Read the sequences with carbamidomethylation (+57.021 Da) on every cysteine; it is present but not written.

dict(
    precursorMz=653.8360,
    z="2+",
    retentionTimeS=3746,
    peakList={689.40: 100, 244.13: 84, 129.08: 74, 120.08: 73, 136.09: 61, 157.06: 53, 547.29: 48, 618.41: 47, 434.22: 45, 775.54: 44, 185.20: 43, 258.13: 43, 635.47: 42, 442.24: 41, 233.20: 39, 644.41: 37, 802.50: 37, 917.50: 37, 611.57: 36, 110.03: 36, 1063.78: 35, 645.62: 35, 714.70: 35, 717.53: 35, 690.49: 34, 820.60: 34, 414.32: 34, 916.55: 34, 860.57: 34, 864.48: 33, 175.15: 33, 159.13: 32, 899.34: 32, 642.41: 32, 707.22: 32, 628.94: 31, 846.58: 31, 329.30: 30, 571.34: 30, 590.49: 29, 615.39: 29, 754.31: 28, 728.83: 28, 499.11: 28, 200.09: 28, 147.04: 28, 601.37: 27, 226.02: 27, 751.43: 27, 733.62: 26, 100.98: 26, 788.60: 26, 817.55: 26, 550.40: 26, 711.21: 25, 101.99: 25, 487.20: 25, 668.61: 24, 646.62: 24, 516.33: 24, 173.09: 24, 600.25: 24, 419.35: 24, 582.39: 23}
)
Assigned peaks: y1 (147.04) | y4 (434.22) | y5 (547.29) | y6 (618.41) | y7 (689.40) | y8 (802.50) | y9 (916.55) | y10 (1063.78) | b2 (244.13) | b2-H2O (226.02) | b4-H2O (487.20) | b5-H2O (600.25) | b5-NH3 or y6-NH3 (601.37) | F immonium (120.08) | y7 iso1 (690.49)
Proposed peptides: {"ENFNLAALSAEK": "confident, 99%"}
Modified residues: none | Calculated mass: 1305.6565 Da | Backbone bonds with an ion: 8 of 11 | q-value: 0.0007 | Protein match: Transmembrane protein (TGME49_205360, S8GDT3) | Location: 1634-1645 | Protein's organism: Toxoplasma gondii | Measured neutral mass: 1305.657 Da | Order taken from the database: E1-N2, S9-E11

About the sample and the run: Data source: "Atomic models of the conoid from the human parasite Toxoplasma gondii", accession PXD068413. Sample source (organism): Toxoplasma gondii. Proteolysis: trypsin. Recorded on Orbitrap Eclipse. Fragments were measured at unit resolution, so match them within 0.5 m/z.